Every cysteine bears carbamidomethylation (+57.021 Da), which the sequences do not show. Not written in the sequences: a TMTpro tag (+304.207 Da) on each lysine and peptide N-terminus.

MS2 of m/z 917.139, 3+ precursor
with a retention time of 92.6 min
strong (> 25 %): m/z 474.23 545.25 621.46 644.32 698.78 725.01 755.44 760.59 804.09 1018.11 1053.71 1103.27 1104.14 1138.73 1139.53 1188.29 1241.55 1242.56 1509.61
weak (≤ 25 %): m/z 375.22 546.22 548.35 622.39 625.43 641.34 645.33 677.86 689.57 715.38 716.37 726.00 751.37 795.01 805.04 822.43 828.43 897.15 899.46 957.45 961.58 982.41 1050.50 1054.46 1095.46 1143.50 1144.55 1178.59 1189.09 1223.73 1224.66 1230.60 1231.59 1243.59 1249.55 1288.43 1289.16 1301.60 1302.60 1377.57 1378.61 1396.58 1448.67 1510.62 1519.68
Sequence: ELQEM[Oxidation]VQAQAASGEELAVAVAER
Chance of being right: 0.99
Runners-up: none in contention
Modifications: oxidation on M5
Elemental formula: C109[13C]7H194N30[15N]2O42S
Share of listed intensity explained: 64%
Protein: Retinaldehyde-binding protein 1 (RLBP1, P12271)
Protein positions: 65-87
Species: Homo sapiens
Order not shown by the fragments: E1-V6, G13-E14
Identified fragments: 375.22 y3, 474.23 y4, 545.25 y5, 546.22 y5 13C, 625.43 b8(2+), 644.32 y6, 645.33 y6 13C, 677.86 y14-H2O(2+), 715.38 y7, 716.37 y7 13C, 725.01 b10(2+), 751.37 y15(2+) or b11-H2O(2+), 760.59 b11(2+), 795.01 b12-H2O(2+), 804.09 b12(2+), 828.43 y8, 897.15 b14(2+), 957.45 y9, 961.58 b15(2+), 1018.11 b16(2+), 1050.50 b6, 1053.71 b17(2+), 1103.27 b18(2+), 1138.73 b19(2+), 1143.50 y11, 1144.55 y11 13C, 1178.59 b7, 1188.29 b20(2+), 1223.73 b21(2+), 1230.60 y12, 1249.55 b8, 1288.43 b22(2+), 1301.60 y13, 1302.60 y13 13C, 1377.57 b9, 1378.61 b9 13C, 1448.67 b10, 1519.68 b11

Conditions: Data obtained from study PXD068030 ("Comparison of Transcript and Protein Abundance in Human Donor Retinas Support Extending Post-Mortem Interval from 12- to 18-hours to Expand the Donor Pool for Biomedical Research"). Sample from Homo sapiens. The sample: material: retina (macular punch inferior to fovea); mixed in multiplex: post-mortem interval 12 h and 18 h, 7 donors; fraction: high pH fraction 21% acetonitrile. Enzyme used for proteolysis: trypsin. Mass spectrometer Orbitrap Eclipse, fragmentation CID. Fragment tolerance: 0.5 m/z.